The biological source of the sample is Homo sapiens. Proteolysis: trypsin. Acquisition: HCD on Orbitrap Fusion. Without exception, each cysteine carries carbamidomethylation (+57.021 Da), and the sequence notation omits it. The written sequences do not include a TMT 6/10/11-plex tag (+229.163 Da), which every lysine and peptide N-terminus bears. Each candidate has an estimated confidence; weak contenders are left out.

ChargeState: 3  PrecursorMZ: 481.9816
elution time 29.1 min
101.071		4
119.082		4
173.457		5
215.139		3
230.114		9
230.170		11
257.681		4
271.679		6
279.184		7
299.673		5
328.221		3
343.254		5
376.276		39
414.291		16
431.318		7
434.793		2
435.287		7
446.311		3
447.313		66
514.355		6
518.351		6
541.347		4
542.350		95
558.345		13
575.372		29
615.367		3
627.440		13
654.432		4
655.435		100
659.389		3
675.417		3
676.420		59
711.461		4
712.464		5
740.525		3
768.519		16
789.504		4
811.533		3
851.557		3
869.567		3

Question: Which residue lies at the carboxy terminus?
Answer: Lysine (K)

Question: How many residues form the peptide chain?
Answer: Number of residues: 9.

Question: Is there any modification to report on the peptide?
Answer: No modification to report.

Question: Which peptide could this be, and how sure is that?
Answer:
1. LAQLITQAK: 99%

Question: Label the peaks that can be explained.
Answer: 376.28 [y1 +K]; 447.31 [y2 +A]; 575.37 [y3 +Q]; 676.42 [y4 +T]; 789.50 [y5 +I]; 343.25 [b1 +L]; 414.29 [b2 +A]; 542.35 [b3 +Q]; 655.44 [b4 +L]; 768.52 [b5 +I]; 869.57 [b6 +T]; 558.35 [y3-NH3]; 659.39 [y4-NH3]; 851.56 [b6-H2O]; 514.36 [a3]; 627.44 [a4]; 740.53 [a5]; 215.14 [internal IT]; 230.11 [internal TQ]; 328.22 [internal LIT]; 101.07 [imm Q]; 230.17 [tag ion]